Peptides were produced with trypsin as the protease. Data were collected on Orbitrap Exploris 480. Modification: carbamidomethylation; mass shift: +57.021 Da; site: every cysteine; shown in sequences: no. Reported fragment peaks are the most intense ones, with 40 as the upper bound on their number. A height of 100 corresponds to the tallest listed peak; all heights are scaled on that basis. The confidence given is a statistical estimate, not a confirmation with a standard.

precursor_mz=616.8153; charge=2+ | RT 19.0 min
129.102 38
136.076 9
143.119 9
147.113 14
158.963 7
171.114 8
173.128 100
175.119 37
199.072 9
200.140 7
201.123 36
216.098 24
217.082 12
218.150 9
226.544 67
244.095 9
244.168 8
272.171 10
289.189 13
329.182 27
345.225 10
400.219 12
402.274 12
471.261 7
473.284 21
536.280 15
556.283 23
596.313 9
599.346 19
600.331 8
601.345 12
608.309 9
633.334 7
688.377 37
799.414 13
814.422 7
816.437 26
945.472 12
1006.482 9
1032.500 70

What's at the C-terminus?
R, arginine.

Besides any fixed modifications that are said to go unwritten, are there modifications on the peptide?
No modifications to list.

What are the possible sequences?
1) SISEQSQGAGLR: confident, 99%

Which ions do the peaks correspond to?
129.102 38 none
136.076 9 none
143.119 9 int GL-CO
147.113 14 none
158.963 7 none
171.114 8 int GL
173.128 100 a2
175.119 37 y1
199.072 9 int SE-H2O
200.140 7 none
201.123 36 b2
216.098 24 int QS
217.082 12 int SE
218.150 9 none
226.544 67 none
244.095 9 none
244.168 8 none
272.171 10 none
289.189 13 none
329.182 27 none
345.225 10 y3
400.219 12 none
402.274 12 none
471.261 7 none
473.284 21 y5
536.280 15 none
556.283 23 none
596.313 9 none
599.346 19 none
600.331 8 none
601.345 12 y6
608.309 9 prec-NH3 2+
633.334 7 none
688.377 37 y7
799.414 13 y8-NH3
814.422 7 none
816.437 26 y8
945.472 12 y9
1006.482 9 none
1032.500 70 y10

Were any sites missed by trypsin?
None were missed.